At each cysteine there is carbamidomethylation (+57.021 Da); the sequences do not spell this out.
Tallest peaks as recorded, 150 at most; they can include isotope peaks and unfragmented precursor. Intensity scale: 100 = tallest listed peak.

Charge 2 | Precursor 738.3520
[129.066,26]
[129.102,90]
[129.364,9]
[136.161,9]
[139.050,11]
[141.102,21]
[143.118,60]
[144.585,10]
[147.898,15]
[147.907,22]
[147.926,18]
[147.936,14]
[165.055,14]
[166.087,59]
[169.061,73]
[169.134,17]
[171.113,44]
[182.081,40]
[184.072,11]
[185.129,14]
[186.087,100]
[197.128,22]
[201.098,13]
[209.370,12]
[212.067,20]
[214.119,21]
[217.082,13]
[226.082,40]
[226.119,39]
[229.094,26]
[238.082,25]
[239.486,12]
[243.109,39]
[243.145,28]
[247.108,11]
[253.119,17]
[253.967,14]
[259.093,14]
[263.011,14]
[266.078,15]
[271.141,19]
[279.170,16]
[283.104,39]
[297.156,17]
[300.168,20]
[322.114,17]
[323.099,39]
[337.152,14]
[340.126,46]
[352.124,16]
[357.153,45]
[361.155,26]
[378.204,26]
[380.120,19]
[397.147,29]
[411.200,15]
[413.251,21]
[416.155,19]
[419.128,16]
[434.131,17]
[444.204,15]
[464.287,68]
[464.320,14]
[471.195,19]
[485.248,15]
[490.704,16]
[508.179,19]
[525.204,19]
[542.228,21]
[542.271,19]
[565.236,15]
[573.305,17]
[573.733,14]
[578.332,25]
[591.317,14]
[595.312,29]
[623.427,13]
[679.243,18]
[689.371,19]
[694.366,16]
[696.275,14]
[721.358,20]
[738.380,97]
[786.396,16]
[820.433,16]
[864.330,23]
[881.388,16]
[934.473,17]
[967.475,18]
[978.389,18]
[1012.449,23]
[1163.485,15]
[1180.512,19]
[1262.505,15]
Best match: GQNNQNNQNKGLF
Confidence: very strong
Alternatives: -
Elemental formula: C60H94N22O22 | Precursor error: -1.3 ppm | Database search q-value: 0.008 | Measured neutral mass: 1474.689 Da
Peak labels:
166.087,y1
169.061,b2-NH3
186.087,b2
279.170,y2
283.104,b3-NH3
300.168,internal NKG
357.153,internal QNN
397.147,b4-NH3
413.251,internal NKGL
464.287,y4
471.195,internal NNQN
485.248,internal NQNK
525.204,b5-NH3
542.228,b5
578.332,y5
820.433,y7
934.473,y8
1180.512,b11-NH3

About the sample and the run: Species sampled: Caenorhabditis elegans. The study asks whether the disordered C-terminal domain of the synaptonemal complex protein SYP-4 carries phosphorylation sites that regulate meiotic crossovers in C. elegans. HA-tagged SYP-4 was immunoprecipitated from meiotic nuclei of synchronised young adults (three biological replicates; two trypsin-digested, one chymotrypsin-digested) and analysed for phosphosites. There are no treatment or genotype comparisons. Proteins were digested with chymotrypsin.